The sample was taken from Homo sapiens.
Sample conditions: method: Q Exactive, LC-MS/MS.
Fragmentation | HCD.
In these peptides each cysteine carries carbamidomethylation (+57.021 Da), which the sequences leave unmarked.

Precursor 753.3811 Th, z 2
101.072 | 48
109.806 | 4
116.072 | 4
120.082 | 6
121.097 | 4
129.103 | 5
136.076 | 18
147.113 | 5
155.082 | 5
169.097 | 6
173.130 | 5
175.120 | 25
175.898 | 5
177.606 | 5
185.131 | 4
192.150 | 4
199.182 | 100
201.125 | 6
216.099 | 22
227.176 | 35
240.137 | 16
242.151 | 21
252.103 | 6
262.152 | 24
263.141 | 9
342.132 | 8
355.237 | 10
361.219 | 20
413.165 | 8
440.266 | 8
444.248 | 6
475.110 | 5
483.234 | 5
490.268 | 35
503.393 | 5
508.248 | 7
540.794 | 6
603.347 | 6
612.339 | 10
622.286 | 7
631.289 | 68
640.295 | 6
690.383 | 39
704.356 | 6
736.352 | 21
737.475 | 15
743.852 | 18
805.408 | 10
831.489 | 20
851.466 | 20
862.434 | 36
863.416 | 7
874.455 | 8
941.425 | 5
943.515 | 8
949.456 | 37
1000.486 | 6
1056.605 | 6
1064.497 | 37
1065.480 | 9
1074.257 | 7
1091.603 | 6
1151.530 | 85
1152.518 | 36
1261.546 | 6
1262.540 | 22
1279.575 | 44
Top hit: LIQSDSGDSIEVSR
Confidence: 99%
Formula: C61H104N18O26 | Calculated monoisotopic mass: 1504.7369 Da | Explained intensity: 66% | Cleavages seen: 12 of 13 | Species: Homo sapiens | Precursor neutral mass: 1504.748 Da | Order taken from the database: none
What each peak is: 175.120: y(1); 262.152: y(2); 361.219: y(3); 490.268: y(4); 603.347: y(5); 690.383: y(6); 805.408: y(7); 862.434: y(8); 949.456: y(9); 1064.497: y(10); 1151.530: y(11); 1279.575: y(12); 640.295: y(12)^2; 227.176: b(2); 355.237: b(3); 1262.540: y(12)-NH3; 631.289: y(12)-H2O^2; 199.182: a(2); 173.130: int SI-CO; 201.125: int SI; 216.099: int QS; 242.151: int IQ; 101.072: Q immonium